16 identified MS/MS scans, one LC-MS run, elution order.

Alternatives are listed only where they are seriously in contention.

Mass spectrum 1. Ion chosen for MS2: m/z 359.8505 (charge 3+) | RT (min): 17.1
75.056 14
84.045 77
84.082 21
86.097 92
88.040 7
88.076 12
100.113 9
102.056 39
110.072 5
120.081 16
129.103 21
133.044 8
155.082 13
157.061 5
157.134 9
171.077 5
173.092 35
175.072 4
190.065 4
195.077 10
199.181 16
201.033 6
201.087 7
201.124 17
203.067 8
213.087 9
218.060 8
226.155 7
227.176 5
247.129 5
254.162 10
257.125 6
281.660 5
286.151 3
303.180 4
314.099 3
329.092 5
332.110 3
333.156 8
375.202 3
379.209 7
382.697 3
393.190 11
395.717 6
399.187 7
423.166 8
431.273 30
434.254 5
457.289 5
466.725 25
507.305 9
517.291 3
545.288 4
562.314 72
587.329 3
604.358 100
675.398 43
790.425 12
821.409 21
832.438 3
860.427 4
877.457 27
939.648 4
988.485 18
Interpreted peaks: Imm-E-H2O (84.045) | Imm-K-NH3 (84.082) | Imm-L/I (86.097) | Imm-D (88.040) | Imm-E (102.056) | a(2) (173.092) | b(2) (201.087) | y(4) 2+ (281.660) | y(2)-NH3 (286.151) | y(2) (303.180) | internal-ESD-H2O (314.099) | internal-ESD (332.110) | y(6) 2+ (395.717) | y(3) (431.273) | y(4)-NH3 (545.288) | y(4) (562.314) | y(5) (675.398) | y(6) (790.425) | y(7)-NH3 (860.427) | y(7) (877.457) | y(8)-H2O (988.485)
Proposed peptides:
  AESDIMKRQ (confidence 99%)
Chemical formula: C43H76N14O16S
Intensity explained: 53%
Measured neutral mass: 1076.530 Da
Residues the ladder does not order: A1-E2, R8-Q9

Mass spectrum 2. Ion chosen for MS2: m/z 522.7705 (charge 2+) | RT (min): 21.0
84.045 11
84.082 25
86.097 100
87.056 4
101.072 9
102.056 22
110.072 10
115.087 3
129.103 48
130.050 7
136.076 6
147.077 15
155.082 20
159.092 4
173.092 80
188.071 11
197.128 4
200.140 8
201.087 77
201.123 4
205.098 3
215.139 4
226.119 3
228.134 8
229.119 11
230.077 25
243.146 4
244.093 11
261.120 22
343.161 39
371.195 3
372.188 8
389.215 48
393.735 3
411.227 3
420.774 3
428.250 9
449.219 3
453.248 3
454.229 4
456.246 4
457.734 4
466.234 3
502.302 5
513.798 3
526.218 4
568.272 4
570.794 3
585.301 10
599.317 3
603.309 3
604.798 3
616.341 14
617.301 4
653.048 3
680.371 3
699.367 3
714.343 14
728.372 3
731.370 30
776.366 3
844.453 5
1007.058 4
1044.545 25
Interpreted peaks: Imm-E-H2O (84.045) | Imm-K-NH3 (84.082) | Imm-L/I (86.097) | Imm-N (87.056) | Imm-Q (101.072) | Imm-E (102.056) | y(1)-NH3 (130.050) | y(1) (147.077) | a(2) (173.092) | internal-NI-CO (200.140) | b(2) (201.087) | internal-ID-CO (201.123) | internal-NI (228.134) | internal-ID (229.119) | internal-DN (230.077) | internal-KN (243.146) | y(2)-NH3 (244.093) | y(2) (261.120) | internal-IDN (343.161) | y(3)-NH3 (372.188) | y(3) (389.215) | internal-IDNI (456.246) | y(4) (502.302) | b(5)-NH3 (526.218) | y(5)-NH3 (599.317) | y(5) (616.341) | y(6)-NH3 (714.343) | y(6) (731.370) | y(7) (844.453)
Proposed peptides:
  AEIDNIKNQ (confidence 99%)
Chemical formula: C43H73N13O17
Intensity explained: 73%
Measured neutral mass: 1043.526 Da
Residues the ladder does not order: A1-E2

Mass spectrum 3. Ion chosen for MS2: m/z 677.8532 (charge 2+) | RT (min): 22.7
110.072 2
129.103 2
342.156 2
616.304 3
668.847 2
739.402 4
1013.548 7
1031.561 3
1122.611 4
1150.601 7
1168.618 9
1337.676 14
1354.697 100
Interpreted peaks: Imm-H (110.072) | y(2) (342.156) | b(5) (616.304) | parent-H2O 2+ (668.847) | y(5) (739.402) | b(8) (1013.548) | a(9) (1122.611) | b(9) (1150.601) | parent (1354.697)
Proposed peptides:
  KSREDQLRHW (confidence 90%)
Chemical formula: C58H91N21O17
Intensity explained: 83%
Measured neutral mass: 1353.692 Da
Residues the ladder does not order: K1-D5, Q6-R8

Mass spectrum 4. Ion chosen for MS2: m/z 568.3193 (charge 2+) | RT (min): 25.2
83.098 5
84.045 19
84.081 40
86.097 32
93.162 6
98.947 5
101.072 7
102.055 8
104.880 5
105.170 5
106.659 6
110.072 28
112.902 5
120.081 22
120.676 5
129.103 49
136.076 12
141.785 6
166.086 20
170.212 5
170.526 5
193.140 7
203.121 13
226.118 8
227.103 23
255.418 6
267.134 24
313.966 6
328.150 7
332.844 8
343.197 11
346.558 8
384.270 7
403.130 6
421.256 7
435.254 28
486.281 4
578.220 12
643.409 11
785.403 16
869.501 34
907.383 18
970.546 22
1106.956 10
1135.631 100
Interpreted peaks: Imm-E-H2O (84.045) | Imm-K-NH3 (84.081) | Imm-E (102.055) | Imm-F (120.081) | y(1) (166.086) | y(2) (267.134) | internal-PET (328.150) | b(3) (384.270) | b(7) 2+ (435.254) | b(5) (643.409) | b(7) (869.501) | b(8) (970.546) | parent (1135.631)
Proposed peptides:
  KVRKMPETF (confidence 99%)
Chemical formula: C51H86N14O13S
Intensity explained: 49%
Measured neutral mass: 1134.624 Da
Residues the ladder does not order: K1-R3, K4-M5, P6-E7

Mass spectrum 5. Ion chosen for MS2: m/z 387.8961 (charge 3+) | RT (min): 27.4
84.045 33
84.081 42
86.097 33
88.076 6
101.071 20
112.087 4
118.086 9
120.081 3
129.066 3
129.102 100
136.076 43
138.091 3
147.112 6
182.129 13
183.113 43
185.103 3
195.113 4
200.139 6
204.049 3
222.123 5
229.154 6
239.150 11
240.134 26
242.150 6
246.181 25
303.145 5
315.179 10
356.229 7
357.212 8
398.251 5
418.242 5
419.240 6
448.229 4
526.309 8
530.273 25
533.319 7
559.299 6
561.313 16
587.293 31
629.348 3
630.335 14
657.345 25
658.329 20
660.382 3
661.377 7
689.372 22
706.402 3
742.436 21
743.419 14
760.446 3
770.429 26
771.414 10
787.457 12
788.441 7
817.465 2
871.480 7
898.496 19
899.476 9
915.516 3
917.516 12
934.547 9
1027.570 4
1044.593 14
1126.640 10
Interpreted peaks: Imm-Q-NH3 (84.045) | Imm-K-NH3 (84.081) | Imm-L/I (86.097) | a(1) (101.071) | Imm-R-NH3 (112.087) | y(1) (118.086) | internal-GA (129.066) | Imm-Y (136.076) | a(2) (200.139) | y(2)-NH3 (229.154) | internal-LQ (242.150) | y(2) (246.181) | y(3)-H2O (356.229) | y(3)-NH3 (357.212) | internal-RGAL (398.251) | internal-VYR (419.240) | internal-YRGA (448.229) | b(4)-NH3 (530.273) | b(5)-NH3 (587.293) | b(6)-H2O (657.345) | b(6)-NH3 (658.329) | a(7) (760.446) | b(7)-H2O (770.429) | b(7)-NH3 (771.414) | b(7) (788.441) | b(8)-H2O (898.496) | b(8)-NH3 (899.476) | y(8)-NH3 (917.516) | y(8) (934.547) | b(9)-NH3 (1027.570) | b(9) (1044.593)
Proposed peptides:
  QVYRGALQKV (confidence 90%)
Chemical formula: C52H88N16O14
Intensity explained: 54%
Measured neutral mass: 1160.666 Da
Residues the ladder does not order: Q1-V2, Y3-L7

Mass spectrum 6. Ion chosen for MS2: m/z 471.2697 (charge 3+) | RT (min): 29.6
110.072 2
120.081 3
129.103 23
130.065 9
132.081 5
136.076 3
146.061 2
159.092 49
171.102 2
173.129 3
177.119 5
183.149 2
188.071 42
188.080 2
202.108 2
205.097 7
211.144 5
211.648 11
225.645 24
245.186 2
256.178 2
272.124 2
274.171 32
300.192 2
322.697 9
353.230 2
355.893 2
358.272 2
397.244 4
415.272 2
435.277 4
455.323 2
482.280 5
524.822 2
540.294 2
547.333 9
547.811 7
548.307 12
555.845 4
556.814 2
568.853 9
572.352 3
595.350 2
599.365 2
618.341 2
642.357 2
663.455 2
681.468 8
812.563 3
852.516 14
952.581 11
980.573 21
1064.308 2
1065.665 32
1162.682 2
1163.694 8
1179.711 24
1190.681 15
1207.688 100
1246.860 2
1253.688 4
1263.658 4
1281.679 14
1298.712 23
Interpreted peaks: Imm-W (159.092) | a(2) (173.129) | y(1) (205.097) | b(8)-NH3 2+ (482.280) | b(9) 2+ (547.333) | b(10)-H2O 2+ (595.350) | b(5) (599.365) | b(7) (852.516) | a(8) (952.581) | b(8) (980.573) | b(10)-NH3 (1190.681) | y(10)-NH3 (1281.679) | y(10) (1298.712)
Proposed peptides:
  LSKRNPRQINW (confidence 99%)
Chemical formula: C62H102N22O16
Intensity explained: 28%
Measured neutral mass: 1410.787 Da
Residues the ladder does not order: S2-N5, P6-R7

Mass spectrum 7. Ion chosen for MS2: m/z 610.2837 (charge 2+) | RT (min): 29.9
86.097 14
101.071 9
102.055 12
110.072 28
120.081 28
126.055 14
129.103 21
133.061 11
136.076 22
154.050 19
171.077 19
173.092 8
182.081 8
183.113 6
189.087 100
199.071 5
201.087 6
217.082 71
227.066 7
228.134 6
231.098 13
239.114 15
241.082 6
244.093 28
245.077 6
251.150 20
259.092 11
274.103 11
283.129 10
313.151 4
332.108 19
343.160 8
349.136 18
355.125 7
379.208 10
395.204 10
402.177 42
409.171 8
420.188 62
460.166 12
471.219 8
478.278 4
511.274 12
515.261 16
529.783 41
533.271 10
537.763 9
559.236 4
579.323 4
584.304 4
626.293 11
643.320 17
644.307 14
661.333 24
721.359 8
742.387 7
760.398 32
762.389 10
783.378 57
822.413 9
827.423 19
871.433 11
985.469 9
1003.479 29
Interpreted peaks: Imm-L/I (86.097) | Imm-Q (101.071) | Imm-E (102.055) | Imm-H (110.072) | Imm-Y (136.076) | y(1) (182.081) | a(2) (189.087) | b(2)-H2O (199.071) | b(2) (217.082) | internal-ED-H2O (227.066) | internal-QV (228.134) | internal-HT (239.114) | internal-DQ (244.093) | internal-ED (245.077) | internal-IH (251.150) | y(2) (283.129) | b(3) (332.108) | internal-DQV (343.160) | internal-QIH (379.208) | y(3)-H2O (402.177) | y(3) (420.188) | b(4) (460.166) | internal-DQVQ (471.219) | internal-VQIH (478.278) | y(4)-H2O (515.261) | y(4) (533.271) | b(5) (559.236) | y(5)-H2O (643.320) | y(5)-NH3 (644.307) | y(5) (661.333) | y(6)-H2O (742.387) | y(6) (760.398) | y(7)-NH3 (871.433) | y(8)-H2O (985.469) | y(8) (1003.479)
Proposed peptides:
  SEDQVQIHTY (confidence 99%)
Chemical formula: C52H78N14O20
Intensity explained: 63%
Measured neutral mass: 1218.553 Da
Residues the ladder does not order: S1-E2

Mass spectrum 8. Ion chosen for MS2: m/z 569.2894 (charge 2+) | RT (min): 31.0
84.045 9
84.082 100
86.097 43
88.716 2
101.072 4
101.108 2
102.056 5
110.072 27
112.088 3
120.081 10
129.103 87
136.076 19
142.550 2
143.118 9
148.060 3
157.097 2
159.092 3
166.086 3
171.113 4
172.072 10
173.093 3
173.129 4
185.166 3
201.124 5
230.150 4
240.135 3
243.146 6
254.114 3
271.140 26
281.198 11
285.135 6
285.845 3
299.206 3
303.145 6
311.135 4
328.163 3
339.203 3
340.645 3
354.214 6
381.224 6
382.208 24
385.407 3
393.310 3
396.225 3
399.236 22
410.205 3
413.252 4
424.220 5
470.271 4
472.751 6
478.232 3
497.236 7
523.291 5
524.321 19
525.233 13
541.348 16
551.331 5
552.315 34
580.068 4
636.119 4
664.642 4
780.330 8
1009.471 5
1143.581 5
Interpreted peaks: Imm-Q-NH3 (84.045) | Imm-K-NH3 (84.082) | Imm-Q (101.072) | a(1) (101.108) | Imm-H (110.072) | Imm-F (120.081) | y(1) (166.086) | b(2) (230.150) | y(2)-H2O (285.135) | y(2) (303.145) | b(8)-NH3 2+ (478.232) | y(6) (780.330) | y(8) (1009.471)
Proposed peptides:
  KTKSQDFHF (confidence 90%)
Chemical formula: C52H76N14O15
Intensity explained: 28%
Measured neutral mass: 1136.564 Da
Residues the ladder does not order: S4-F7

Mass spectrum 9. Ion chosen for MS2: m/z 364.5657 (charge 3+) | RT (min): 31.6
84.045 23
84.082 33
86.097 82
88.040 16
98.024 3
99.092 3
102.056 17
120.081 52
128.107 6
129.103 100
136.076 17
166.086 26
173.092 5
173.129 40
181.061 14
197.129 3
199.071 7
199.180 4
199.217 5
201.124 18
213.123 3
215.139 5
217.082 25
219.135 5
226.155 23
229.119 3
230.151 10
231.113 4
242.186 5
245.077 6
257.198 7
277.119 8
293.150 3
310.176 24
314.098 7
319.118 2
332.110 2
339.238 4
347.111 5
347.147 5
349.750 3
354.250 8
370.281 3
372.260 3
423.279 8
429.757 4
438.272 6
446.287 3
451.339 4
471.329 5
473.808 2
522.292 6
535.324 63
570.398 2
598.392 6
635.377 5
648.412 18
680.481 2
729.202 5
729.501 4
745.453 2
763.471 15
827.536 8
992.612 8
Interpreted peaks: Imm-E-H2O (84.045) | Imm-K-NH3 (84.082) | Imm-L/I (86.097) | Imm-E (102.056) | Imm-F (120.081) | y(1) (166.086) | a(2) (173.129) | b(2) (201.124) | y(2)-H2O (277.119) | b(6) 2+ (349.750) | internal-KKI (370.281) | y(7) 2+ (446.287) | internal-TKKI (471.329) | y(4) (522.292) | b(5) (570.398) | y(5) (635.377) | b(6)-H2O (680.481) | y(6) (763.471) | y(8) (992.612)
Proposed peptides:
  VTKKIKVEF (confidence 99%)
Chemical formula: C52H90N12O13
Intensity explained: 43%
Measured neutral mass: 1090.675 Da
Residues the ladder does not order: V7-E8

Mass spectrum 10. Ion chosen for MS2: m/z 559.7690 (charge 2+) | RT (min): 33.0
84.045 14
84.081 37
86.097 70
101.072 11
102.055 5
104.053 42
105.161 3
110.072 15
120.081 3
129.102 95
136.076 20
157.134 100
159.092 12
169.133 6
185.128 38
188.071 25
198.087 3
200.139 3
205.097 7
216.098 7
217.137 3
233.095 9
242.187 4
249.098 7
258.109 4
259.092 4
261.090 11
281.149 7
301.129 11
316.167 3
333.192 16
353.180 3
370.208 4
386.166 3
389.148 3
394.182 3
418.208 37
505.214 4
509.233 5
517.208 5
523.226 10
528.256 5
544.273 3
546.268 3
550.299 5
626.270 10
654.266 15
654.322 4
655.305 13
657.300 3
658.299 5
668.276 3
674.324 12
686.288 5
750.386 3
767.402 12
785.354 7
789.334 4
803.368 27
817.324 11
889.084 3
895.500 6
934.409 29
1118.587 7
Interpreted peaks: Imm-E-H2O (84.045) | Imm-L/I (86.097) | Imm-Q (101.072) | Imm-E (102.055) | Imm-M (104.053) | Imm-H (110.072) | Imm-Y (136.076) | a(2) (157.134) | b(2) (185.128) | internal-ME-CO (233.095) | internal-EQ (258.109) | internal-ME (261.090) | y(2) (281.149) | internal-HY (301.129) | b(3) (316.167) | internal-EQQ (386.166) | internal-MEQ (389.148) | internal-QQH (394.182) | y(3) (418.208) | internal-MEQQ (517.208) | internal-EQQH (523.226) | y(4)-H2O (528.256) | y(4) (546.268) | y(5)-NH3 (657.300) | y(5) (674.324) | y(6)-H2O (785.354) | y(6) (803.368) | y(7) (934.409)
Proposed peptides:
  ALMEQQHYV (confidence 99%)
Chemical formula: C49H75N13O15S
Intensity explained: 59%
Measured neutral mass: 1117.523 Da
Residues the ladder does not order: A1-L2, Y8-V9

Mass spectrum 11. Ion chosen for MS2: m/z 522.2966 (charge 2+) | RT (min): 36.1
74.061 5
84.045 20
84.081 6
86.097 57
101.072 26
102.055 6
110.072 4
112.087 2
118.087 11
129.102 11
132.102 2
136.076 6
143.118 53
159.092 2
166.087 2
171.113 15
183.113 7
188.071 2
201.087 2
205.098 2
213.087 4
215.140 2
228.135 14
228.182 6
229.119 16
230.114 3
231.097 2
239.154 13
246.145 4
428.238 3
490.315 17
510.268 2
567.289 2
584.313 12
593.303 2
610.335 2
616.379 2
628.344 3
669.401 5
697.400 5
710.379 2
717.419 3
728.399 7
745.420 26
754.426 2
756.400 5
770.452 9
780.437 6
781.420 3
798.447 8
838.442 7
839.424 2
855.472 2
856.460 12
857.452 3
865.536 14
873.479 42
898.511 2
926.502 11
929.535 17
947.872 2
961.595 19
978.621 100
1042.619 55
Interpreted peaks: Imm-T (74.061) | Imm-E-H2O (84.045) | Imm-L/I (86.097) | Imm-Q (101.072) | Imm-E (102.055) | Imm-R-NH3 (112.087) | y(1) (118.087) | a(2) (143.118) | b(2) (171.113) | internal-LT (215.140) | y(2)-H2O (228.135) | y(2)-NH3 (229.119) | internal-TQ (230.114) | y(2) (246.145) | y(7)-H2O 2+ (428.238) | b(5)-NH3 (567.289) | b(5) (584.313) | y(5) (616.379) | a(6) (669.401) | b(6) (697.400) | y(6)-NH3 (728.399) | y(6) (745.420) | a(7) (770.452) | b(7)-H2O (780.437) | b(7)-NH3 (781.420) | b(7) (798.447) | y(7)-H2O (855.472) | y(7)-NH3 (856.460) | y(7) (873.479) | a(8) (898.511) | b(8) (926.502)
Proposed peptides:
  GLQERLTQV (confidence 99%)
Chemical formula: C44H78N14O15
Intensity explained: 54%
Measured neutral mass: 1042.579 Da
Residues the ladder does not order: G1-L2

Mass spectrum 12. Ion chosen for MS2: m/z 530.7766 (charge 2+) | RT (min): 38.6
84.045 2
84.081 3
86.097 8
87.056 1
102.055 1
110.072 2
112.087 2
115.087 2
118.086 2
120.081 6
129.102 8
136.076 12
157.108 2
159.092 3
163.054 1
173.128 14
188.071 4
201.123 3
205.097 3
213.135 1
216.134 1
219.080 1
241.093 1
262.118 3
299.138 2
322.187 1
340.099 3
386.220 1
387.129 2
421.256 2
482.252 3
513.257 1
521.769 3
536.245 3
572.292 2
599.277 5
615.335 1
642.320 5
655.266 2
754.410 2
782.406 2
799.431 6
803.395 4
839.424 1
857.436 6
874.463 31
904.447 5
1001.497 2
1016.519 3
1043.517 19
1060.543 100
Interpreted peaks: Imm-R-NH3 (112.087) | Imm-W (159.092) | y(1) (205.097) | y(2) (262.118) | b(4) (386.220) | parent-H2O 2+ (521.769) | b(5) (572.292) | b(7)-NH3 (782.406) | b(7) (799.431) | y(7) (803.395) | b(8)-NH3 (839.424) | y(8) (904.447) | parent (1060.543)
Proposed peptides:
  RTAGWARGW (confidence 90%)
Chemical formula: C48H69N17O11
Intensity explained: 44%
Measured neutral mass: 1059.539 Da
Residues the ladder does not order: A3-G4, A6-R7

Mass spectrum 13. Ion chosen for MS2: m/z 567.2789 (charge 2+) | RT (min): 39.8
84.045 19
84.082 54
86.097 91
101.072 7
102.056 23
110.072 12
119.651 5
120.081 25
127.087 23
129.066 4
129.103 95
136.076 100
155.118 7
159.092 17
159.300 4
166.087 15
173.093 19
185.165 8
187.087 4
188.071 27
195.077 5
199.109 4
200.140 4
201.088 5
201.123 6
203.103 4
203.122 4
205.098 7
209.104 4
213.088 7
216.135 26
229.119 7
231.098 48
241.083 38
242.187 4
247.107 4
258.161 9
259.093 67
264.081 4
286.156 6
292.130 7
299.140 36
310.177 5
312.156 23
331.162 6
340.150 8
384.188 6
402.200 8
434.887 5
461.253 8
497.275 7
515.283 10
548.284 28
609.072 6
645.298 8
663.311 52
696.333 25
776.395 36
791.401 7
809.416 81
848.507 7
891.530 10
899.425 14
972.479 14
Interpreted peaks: Imm-E-H2O (84.045) | Imm-K-NH3 (84.082) | Imm-L/I (86.097) | a(1) (102.056) | Imm-W (159.092) | y(1)-H2O (187.087) | y(1) (205.098) | a(2) (231.098) | b(2)-H2O (241.083) | b(2) (259.093) | internal-DSK (331.162) | b(3)-H2O (340.150) | internal-DSKA (402.200) | y(4) (461.253) | y(5) (548.284) | y(6)-H2O (645.298) | y(6) (663.311) | y(7) (776.395)
Proposed peptides:
  EEVLDSKAGW (confidence 99%)
Chemical formula: C50H76N12O18
Intensity explained: 42%
Measured neutral mass: 1132.543 Da
Residues the ladder does not order: K7-G9

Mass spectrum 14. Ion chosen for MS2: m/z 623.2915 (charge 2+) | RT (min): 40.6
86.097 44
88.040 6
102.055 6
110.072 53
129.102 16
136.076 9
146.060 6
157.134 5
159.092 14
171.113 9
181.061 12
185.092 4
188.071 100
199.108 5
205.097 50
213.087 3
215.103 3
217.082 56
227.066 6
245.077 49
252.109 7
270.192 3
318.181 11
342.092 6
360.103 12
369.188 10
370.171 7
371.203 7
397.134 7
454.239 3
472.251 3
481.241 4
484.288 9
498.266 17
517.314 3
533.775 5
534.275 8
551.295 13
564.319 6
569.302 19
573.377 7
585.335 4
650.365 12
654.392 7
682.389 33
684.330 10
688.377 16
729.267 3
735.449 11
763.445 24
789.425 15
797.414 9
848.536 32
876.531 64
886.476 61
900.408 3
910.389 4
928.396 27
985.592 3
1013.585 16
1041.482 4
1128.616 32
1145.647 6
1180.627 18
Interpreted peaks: Imm-L/I (86.097) | a(1) (88.040) | Imm-E (102.055) | Imm-W (159.092) | y(1) (205.097) | a(2) (217.082) | b(2)-H2O (227.066) | b(2) (245.077) | y(2) (318.181) | b(3)-H2O (342.092) | b(3) (360.103) | internal-PTGN (370.171) | internal-GNKA (371.203) | internal-PTGNK (498.266) | y(4) (517.314) | internal-PTGNKA (569.302) | y(6) (688.377) | b(7) (729.267) | y(7) (789.425) | y(8) (886.476) | a(9) (900.408) | b(9)-H2O (910.389) | b(9) (928.396) | b(10) (1041.482)
Proposed peptides:
  DEDPTGNKALW (confidence 99%)
Chemical formula: C54H80N14O20
Intensity explained: 43%
Measured neutral mass: 1244.568 Da
Residues the ladder does not order: D1-E2, G6-N7, K8-A9
Further peaks fit a co-eluting peptide: RLPPEGILHNV (2+), giving b(2) (270.192) | y(3) (369.188) | b(6) (650.365) | b(7) (763.445) | b(8) (876.531) | b(9) (1013.585)

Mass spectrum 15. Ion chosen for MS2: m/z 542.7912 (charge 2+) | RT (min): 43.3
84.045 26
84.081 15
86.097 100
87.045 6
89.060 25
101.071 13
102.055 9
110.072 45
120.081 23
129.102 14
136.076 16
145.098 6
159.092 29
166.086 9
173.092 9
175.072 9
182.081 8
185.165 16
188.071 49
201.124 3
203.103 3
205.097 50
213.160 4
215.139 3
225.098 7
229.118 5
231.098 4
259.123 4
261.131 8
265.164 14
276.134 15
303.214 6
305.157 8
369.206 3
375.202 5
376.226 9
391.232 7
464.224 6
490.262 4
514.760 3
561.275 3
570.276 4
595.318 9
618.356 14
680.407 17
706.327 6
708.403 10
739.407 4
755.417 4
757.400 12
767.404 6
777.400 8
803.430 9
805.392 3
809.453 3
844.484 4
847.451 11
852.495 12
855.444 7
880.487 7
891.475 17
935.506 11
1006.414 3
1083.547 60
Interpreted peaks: Imm-E-H2O (84.045) | Imm-K-NH3 (84.081) | Imm-L/I (86.097) | Imm-E (102.055) | Imm-H (110.072) | Imm-W (159.092) | y(1) (205.097) | b(2) (225.098) | y(2) (276.134) | b(4)-H2O (464.224) | y(4) (490.262) | b(5) (595.318) | a(6) (680.407) | b(6) (708.403) | b(7) (809.453) | a(8) (852.495) | b(8) (880.487)
Proposed peptides:
  HSKELITAW (confidence 98%)
Chemical formula: C50H77N13O14
Intensity explained: 43%
Measured neutral mass: 1083.568 Da
Residues the ladder does not order: H1-S2, K3-L5

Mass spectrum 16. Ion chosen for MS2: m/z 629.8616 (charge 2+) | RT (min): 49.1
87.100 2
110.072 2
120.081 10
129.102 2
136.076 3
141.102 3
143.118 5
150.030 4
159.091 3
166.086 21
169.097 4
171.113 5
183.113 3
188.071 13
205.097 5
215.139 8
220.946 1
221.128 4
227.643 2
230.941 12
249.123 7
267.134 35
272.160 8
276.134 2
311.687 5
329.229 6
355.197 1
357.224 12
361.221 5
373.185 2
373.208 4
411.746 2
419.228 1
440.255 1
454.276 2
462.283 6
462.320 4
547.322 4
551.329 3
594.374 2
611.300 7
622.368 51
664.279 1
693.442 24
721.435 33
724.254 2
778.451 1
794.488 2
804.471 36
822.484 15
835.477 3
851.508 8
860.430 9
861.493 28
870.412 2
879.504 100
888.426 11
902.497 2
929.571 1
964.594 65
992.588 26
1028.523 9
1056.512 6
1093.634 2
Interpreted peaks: Imm-F (120.081) | internal-PA-CO (141.102) | internal-AV-CO (143.118) | y(1) (166.086) | internal-PA (169.097) | internal-AV (171.113) | internal-IT (215.139) | y(2)-H2O (249.123) | y(2) (267.134) | internal-AVT (272.160) | b(6) 2+ (311.687) | a(3) (329.229) | b(3) (357.224) | b(7) 2+ (361.221) | internal-TGIT (373.208) | b(8) 2+ (411.746) | y(4)-H2O (419.228) | b(9) 2+ (440.255) | b(4) (454.276) | b(11) 2+ (547.322) | b(5) (551.329) | a(6) (594.374) | b(6) (622.368) | a(7) (693.442) | b(7) (721.435) | a(8) (794.488) | b(8)-H2O (804.471) | b(8) (822.484) | a(9) (851.508) | b(9)-H2O (861.493) | b(9) (879.504) | y(9) (902.497) | a(10) (964.594) | b(10) (992.588) | b(11) (1093.634)
Proposed peptides:
  RTVPPAVTGITF (confidence 99%)
Chemical formula: C58H95N15O16
Intensity explained: 82%
Measured neutral mass: 1257.709 Da
Residues the ladder does not order: R1-V3

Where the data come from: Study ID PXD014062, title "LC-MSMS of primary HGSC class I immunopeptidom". Species sampled: Homo sapiens. Sample conditions: material: ovarian tumor tissue; clinical group: high-grade serous ovarian carcinoma; extract: MHC class I immunoprecipitated peptides (W6/32). Sample preparation did not include digestion with a protease. Measurements were performed with Q Exactive HF as the instrument.